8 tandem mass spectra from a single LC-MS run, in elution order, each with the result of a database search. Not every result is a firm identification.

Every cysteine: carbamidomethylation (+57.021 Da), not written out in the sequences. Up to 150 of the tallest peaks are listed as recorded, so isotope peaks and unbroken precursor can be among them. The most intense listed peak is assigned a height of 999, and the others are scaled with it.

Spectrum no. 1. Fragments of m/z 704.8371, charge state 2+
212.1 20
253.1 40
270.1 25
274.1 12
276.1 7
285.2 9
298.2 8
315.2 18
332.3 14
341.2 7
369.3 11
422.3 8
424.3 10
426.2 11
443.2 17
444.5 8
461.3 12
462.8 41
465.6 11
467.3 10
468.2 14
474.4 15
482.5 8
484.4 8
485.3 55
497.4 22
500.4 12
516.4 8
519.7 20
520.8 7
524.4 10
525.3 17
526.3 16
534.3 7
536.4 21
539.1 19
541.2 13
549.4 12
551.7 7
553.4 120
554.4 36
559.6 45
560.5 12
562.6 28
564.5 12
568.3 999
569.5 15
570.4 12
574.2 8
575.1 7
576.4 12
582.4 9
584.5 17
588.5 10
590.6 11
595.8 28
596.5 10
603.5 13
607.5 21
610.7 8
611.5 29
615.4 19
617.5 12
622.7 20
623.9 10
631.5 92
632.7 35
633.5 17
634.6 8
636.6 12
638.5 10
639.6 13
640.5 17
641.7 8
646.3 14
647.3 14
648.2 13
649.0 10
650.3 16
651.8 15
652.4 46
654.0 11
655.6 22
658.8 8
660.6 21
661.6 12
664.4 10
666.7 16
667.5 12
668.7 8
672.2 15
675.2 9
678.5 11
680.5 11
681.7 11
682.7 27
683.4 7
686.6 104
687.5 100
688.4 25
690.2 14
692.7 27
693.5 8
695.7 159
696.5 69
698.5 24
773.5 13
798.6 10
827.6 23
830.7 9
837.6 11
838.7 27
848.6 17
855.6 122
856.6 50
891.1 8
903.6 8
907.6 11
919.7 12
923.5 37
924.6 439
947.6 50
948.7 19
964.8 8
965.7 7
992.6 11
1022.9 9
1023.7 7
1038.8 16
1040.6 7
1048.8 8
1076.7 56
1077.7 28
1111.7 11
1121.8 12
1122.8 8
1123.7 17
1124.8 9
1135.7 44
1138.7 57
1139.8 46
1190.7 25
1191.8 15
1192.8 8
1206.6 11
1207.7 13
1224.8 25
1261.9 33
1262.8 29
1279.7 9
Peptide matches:
1) SGEPNPESNQALR[Label:13C(6)15N(4)] (almost certain)
Elemental formula: C50[13C]6H91N15[15N]4O23
Bonds covered: 7 of 12
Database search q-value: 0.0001
Protein's organism: Staphylococcus aureus
Precursor neutral mass: 1407.660 Da
Stretches of unproven order: S1-E3, P4-N5, Q10-L12
Peak identities: [(497.4, "y4"), (611.5, "y5"), (698.5, "y6"), (827.6, "y7"), (924.6, "y8"), (1135.7, "y10"), (568.3, "y10^2+"), (485.3, "b5"), (1224.8, "b12"), (695.7, "precursor-H2O^2+")]

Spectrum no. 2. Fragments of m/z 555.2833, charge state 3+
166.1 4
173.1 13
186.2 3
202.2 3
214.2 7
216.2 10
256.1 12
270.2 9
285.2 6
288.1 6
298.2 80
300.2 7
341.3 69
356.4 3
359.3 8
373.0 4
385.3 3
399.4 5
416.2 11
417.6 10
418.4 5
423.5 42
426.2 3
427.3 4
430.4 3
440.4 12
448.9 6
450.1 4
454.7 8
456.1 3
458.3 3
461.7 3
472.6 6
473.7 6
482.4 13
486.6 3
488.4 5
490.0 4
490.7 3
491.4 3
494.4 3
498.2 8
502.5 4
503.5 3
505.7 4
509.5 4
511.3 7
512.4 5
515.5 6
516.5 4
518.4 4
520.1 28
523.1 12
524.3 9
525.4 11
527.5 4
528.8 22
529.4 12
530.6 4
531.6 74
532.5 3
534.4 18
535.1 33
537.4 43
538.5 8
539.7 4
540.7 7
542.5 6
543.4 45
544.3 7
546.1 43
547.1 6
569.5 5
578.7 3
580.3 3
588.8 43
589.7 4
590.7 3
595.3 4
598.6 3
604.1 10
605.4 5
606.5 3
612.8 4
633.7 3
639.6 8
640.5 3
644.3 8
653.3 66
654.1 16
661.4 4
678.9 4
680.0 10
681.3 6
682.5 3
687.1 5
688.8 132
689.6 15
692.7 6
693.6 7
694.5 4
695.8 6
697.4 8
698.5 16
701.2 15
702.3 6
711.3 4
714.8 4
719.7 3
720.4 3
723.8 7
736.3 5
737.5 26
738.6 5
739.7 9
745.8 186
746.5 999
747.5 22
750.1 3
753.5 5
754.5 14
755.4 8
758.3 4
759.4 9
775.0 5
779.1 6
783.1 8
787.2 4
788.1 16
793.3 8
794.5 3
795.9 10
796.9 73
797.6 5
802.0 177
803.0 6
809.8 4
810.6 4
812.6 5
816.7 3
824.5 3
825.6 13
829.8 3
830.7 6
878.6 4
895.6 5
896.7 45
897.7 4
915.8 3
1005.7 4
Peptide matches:
1) ATDAENVEK[Label:13C(6)15N(2)]EEAITK[Label:13C(6)15N(2)] (almost certain)
Elemental formula: C56[13C]12H114N14[15N]4O29
Bonds covered: 5 of 14
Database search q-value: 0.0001
Protein's organism: Staphylococcus aureus
Precursor neutral mass: 1662.828 Da
Stretches of unproven order: N6-K15
Peak identities: [(588.8, "y10^2+"), (653.3, "y11^2+"), (688.8, "y12^2+"), (746.5, "y13^2+"), (796.9, "y14^2+"), (737.5, "y13-H2O^2+"), (341.3, "b4-H2O")]

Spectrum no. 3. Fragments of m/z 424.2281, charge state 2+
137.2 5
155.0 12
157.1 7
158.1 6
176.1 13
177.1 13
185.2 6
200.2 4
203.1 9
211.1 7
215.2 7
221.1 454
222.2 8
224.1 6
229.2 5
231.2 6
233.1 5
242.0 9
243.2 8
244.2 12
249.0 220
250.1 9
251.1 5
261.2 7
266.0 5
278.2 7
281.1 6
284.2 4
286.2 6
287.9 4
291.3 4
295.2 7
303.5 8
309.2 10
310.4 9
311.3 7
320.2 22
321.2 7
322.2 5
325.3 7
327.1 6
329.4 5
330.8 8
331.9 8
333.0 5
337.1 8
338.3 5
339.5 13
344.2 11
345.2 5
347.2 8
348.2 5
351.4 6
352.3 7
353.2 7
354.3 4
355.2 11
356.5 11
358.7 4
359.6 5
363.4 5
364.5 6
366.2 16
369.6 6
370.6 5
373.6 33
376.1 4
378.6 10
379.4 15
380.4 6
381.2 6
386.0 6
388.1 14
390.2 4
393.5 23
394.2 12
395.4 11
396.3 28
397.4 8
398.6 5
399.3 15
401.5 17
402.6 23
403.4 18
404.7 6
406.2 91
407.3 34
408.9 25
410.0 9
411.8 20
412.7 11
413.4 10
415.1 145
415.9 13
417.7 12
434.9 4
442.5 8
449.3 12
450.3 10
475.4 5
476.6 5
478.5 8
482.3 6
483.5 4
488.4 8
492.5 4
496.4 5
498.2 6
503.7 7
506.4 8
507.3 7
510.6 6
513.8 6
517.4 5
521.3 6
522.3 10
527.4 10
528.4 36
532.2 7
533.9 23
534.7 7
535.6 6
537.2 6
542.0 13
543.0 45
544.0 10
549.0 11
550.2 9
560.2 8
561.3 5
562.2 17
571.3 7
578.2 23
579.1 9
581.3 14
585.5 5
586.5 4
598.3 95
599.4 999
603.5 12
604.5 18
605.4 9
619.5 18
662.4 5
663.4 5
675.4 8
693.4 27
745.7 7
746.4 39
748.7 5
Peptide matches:
1) TFAELMK[Label:13C(6)15N(2)] (almost certain)
Elemental formula: C32[13C]6H62N6[15N]2O11S
Bonds covered: 4 of 6
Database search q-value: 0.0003
Precursor neutral mass: 846.442 Da
Stretches of unproven order: E4-M6
Peak identities: [(528.4, "y4"), (599.4, "y5"), (746.4, "y6"), (373.6, "y6^2+"), (249.0, "b2"), (320.2, "b3"), (693.4, "b6"), (221.1, "a2"), (415.1, "precursor-H2O^2+")]

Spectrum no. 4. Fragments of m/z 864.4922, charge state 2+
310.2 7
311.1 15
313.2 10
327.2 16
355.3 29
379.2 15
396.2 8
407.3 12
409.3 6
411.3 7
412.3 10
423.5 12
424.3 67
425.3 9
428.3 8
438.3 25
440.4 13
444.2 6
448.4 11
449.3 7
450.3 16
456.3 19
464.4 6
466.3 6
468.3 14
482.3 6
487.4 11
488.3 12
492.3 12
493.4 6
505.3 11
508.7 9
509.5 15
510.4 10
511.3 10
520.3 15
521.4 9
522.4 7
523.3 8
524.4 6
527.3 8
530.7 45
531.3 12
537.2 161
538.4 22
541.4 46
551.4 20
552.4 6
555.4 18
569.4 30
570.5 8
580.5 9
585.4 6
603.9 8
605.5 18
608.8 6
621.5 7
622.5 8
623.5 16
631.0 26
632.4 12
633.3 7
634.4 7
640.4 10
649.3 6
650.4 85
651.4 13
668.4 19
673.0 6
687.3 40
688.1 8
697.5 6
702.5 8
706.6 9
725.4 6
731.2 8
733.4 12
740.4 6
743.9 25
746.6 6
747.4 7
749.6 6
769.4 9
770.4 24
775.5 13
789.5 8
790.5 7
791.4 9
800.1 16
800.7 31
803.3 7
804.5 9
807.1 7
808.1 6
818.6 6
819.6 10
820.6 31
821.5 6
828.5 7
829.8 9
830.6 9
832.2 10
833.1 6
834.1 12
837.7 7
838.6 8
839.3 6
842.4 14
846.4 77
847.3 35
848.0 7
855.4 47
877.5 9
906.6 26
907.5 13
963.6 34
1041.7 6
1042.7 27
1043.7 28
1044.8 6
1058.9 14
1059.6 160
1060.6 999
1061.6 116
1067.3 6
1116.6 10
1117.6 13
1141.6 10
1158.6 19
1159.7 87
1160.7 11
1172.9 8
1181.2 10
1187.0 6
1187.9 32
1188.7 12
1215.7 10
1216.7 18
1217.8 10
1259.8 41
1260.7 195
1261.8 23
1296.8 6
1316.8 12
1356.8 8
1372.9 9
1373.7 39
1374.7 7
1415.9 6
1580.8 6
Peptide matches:
1) GALLITVPGK[Label:13C(6)15N(2)]NDEVQR[Label:13C(6)15N(4)] (almost certain)
Elemental formula: C62[13C]12H128N16[15N]6O24
Bonds covered: 11 of 15
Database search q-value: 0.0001
Protein's organism: Staphylococcus aureus
Precursor neutral mass: 1726.970 Da
Stretches of unproven order: G1-A2, E13-R16
Peak identities: [(770.4, "y6"), (906.6, "y7"), (963.6, "y8"), (1060.6, "y9"), (530.7, "y9^2+"), (1159.7, "y10"), (1260.7, "y11"), (631.0, "y11^2+"), (1373.7, "y12"), (687.3, "y12^2+"), (743.9, "y13^2+"), (800.7, "y14^2+"), (355.3, "b4"), (569.4, "b6"), (537.2, "b11^2+"), (1187.9, "b12"), (1043.7, "y9-NH3"), (650.4, "b7-H2O"), (570.5, "b6 isotope"), (651.4, "b7-H2O isotope"), (907.5, "y7 isotope"), (1044.8, "y9-NH3 isotope"), (1061.6, "y9 isotope"), (1160.7, "y10 isotope"), (1188.7, "b12 isotope"), (1261.8, "y11 isotope"), (1374.7, "y12 isotope")]

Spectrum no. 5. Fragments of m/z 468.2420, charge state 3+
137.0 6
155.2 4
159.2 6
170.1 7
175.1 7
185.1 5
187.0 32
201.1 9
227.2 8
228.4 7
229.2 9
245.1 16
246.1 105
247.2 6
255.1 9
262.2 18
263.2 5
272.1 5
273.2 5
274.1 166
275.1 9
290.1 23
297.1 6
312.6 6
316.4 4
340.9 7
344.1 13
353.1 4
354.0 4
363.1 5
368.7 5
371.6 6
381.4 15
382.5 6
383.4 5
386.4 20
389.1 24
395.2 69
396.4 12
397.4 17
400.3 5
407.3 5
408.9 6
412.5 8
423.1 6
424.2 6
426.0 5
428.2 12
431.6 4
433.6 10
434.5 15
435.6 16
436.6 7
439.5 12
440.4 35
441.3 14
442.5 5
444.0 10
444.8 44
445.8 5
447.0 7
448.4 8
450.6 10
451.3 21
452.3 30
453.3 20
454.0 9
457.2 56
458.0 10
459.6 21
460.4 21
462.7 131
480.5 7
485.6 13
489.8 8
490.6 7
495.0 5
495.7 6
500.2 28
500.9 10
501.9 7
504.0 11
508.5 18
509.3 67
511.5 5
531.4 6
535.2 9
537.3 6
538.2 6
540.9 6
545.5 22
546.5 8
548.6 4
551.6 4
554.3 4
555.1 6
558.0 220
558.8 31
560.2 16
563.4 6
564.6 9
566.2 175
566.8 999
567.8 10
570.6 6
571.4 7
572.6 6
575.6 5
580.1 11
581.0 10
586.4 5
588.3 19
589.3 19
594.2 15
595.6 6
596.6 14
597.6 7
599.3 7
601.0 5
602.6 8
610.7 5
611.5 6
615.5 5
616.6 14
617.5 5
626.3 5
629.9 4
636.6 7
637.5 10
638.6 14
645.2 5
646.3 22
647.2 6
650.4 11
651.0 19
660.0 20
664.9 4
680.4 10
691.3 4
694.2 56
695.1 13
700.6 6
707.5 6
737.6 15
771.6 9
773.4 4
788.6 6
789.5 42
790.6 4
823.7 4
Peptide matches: no confident match
Precursor neutral mass: 1401.704 Da

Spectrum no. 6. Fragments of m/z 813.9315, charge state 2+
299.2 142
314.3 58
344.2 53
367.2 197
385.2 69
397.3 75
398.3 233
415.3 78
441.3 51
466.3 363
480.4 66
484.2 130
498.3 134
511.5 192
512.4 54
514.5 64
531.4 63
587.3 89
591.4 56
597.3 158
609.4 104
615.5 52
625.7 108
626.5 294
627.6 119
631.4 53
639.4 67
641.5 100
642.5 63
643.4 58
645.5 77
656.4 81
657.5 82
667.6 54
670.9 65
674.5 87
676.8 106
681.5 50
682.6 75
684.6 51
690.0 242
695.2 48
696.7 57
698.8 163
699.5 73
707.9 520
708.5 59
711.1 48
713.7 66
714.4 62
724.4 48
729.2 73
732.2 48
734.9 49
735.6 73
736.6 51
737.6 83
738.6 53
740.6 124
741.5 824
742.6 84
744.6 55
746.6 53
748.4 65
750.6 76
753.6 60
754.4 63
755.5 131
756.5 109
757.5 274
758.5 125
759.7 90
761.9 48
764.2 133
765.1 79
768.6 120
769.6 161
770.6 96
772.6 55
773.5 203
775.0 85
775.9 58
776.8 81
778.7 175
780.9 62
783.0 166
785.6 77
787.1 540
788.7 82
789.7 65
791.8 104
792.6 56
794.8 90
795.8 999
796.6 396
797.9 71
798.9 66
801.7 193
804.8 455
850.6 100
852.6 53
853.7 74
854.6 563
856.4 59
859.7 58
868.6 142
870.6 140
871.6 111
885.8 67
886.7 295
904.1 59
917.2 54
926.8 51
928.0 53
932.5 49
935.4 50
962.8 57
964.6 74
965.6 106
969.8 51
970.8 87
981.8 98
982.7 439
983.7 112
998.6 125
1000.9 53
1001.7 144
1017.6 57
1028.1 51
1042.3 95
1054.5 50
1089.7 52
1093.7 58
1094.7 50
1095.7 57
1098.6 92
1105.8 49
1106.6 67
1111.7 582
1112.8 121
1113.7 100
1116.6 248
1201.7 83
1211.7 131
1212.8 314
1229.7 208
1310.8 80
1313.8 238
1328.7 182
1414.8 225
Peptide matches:
1) VITTTEQIDDIVNR[Label:13C(6)15N(4)] (almost certain)
Elemental formula: C62[13C]6H117N15[15N]4O26
Bonds covered: 11 of 13
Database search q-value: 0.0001
Protein's organism: Staphylococcus aureus
Precursor neutral mass: 1625.848 Da
Stretches of unproven order: V1-I2, N13-R14
Peak identities: [(299.2, "y2"), (398.3, "y3"), (511.5, "y4"), (626.5, "y5"), (741.5, "y6"), (854.6, "y7"), (982.7, "y8"), (1111.7, "y9"), (1212.8, "y10"), (1313.8, "y11"), (657.5, "y11^2+"), (1414.8, "y12"), (707.9, "y12^2+"), (314.3, "b3"), (415.3, "b4"), (645.5, "b6"), (773.5, "b7"), (886.7, "b8"), (1001.7, "b9"), (1116.6, "b10"), (1229.7, "b11"), (1328.7, "b12"), (609.4, "y5-NH3"), (724.4, "y6-NH3"), (964.6, "y8-H2O"), (965.6, "y8-NH3"), (1093.7, "y9-H2O"), (498.3, "b5-H2O"), (755.5, "b7-H2O"), (868.6, "b8-H2O"), (1098.6, "b10-H2O"), (1211.7, "b11-H2O"), (1310.8, "b12-H2O"), (804.8, "precursor-H2O^2+"), (512.4, "y4 isotope"), (627.6, "y5 isotope"), (742.6, "y6 isotope"), (983.7, "y8 isotope"), (1112.8, "y9 isotope")]

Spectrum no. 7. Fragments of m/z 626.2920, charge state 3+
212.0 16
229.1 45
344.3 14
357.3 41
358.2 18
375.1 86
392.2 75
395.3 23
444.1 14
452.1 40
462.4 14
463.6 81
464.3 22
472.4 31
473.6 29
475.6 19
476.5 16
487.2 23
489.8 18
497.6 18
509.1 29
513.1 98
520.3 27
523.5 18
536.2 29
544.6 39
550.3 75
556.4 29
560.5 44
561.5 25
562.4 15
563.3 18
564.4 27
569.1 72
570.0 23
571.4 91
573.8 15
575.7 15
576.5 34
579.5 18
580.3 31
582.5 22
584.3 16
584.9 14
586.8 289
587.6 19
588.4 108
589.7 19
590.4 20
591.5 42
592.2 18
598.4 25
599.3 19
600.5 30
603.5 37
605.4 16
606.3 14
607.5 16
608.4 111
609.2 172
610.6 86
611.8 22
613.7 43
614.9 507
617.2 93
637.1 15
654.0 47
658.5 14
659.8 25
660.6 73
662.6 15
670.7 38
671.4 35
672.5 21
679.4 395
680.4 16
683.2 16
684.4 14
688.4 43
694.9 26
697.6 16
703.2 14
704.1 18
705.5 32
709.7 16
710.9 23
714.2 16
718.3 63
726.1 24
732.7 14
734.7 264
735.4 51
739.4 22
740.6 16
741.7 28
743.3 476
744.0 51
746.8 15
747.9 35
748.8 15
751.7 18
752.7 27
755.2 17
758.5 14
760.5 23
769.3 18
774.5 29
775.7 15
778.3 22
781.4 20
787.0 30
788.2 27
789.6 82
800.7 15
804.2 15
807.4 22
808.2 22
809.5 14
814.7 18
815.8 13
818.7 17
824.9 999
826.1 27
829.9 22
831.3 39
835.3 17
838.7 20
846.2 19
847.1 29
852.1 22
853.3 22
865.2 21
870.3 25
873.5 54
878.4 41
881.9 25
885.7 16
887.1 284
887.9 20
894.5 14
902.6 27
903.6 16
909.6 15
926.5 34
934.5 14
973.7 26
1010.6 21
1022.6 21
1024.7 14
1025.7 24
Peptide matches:
1) NNYQNAFVHAFVDGDR[Label:13C(6)15N(4)] (almost certain)
Elemental formula: C76[13C]6H115N21[15N]4O26
Bonds covered: 10 of 15
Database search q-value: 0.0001
Precursor neutral mass: 1875.854 Da
Stretches of unproven order: N5-A6, H9-F11, G14-R16
Peak identities: [(357.3, "y3"), (472.4, "y4"), (571.4, "y5"), (926.5, "y8"), (463.6, "y8^2+"), (1025.7, "y9"), (513.1, "y9^2+"), (586.8, "y10^2+"), (679.4, "y12^2+"), (743.3, "y13^2+"), (824.9, "y14^2+"), (588.4, "y15^3+"), (392.2, "b3"), (520.3, "b4"), (705.5, "b6"), (734.7, "y13-H2O^2+"), (375.1, "b3-NH3"), (617.2, "b5-NH3"), (789.6, "b14^2+ or y7")]

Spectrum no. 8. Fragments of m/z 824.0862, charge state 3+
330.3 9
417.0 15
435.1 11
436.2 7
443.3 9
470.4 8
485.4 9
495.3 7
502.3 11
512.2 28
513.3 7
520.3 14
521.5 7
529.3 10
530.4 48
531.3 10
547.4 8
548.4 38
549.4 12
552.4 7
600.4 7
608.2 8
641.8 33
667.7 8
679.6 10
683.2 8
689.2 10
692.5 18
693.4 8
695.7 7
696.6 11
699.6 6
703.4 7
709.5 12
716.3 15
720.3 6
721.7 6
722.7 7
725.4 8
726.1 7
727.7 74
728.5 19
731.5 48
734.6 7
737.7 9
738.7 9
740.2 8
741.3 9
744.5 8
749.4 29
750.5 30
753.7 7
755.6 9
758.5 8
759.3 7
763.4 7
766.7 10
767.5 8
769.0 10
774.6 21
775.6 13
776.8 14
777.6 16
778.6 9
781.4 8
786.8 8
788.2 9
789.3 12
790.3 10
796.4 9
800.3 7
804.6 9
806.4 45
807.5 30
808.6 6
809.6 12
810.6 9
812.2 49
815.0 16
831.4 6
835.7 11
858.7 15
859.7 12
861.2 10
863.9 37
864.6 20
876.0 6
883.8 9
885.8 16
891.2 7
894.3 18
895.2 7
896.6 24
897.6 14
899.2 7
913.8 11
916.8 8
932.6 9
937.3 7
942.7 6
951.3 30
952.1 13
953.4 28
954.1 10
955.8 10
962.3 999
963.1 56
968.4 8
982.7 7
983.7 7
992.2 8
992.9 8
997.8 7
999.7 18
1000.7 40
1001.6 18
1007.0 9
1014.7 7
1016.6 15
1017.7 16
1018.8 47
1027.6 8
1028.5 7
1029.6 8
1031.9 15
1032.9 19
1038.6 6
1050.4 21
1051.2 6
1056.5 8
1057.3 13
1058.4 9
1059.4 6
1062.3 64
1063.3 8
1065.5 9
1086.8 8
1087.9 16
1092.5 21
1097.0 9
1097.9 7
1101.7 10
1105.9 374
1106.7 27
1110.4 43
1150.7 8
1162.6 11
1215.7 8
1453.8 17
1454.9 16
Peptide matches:
1) GNAQVVNAYVPLSEM[Oxidation]LGYATSLR picked at isotope +1 (about even)
Precursor neutral mass: 2469.237 Da (M+1 peak)
Peak identities: [(727.7, "y13^2+"), (951.3, "y17^2+"), (1000.7, "y18^2+"), (1050.4, "y19^2+"), (962.3, "b18^2+"), (530.4, "y5-NH3"), (749.4, "y7-H2O"), (750.5, "y7-NH3"), (548.4, "b11-H2O^2+"), (531.3, "y5-NH3 isotope")]

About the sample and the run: This sample is of Staphylococcus aureus subsp. aureus str. Newman origin. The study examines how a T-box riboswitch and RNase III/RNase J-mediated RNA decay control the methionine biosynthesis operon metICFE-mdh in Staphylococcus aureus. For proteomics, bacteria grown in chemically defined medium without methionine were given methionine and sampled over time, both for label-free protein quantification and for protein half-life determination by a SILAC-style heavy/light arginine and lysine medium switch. The proteins had been digested by trypsin. The method of fragmentation was CID. Fragment masses are of low resolution, good to about 0.5 m/z.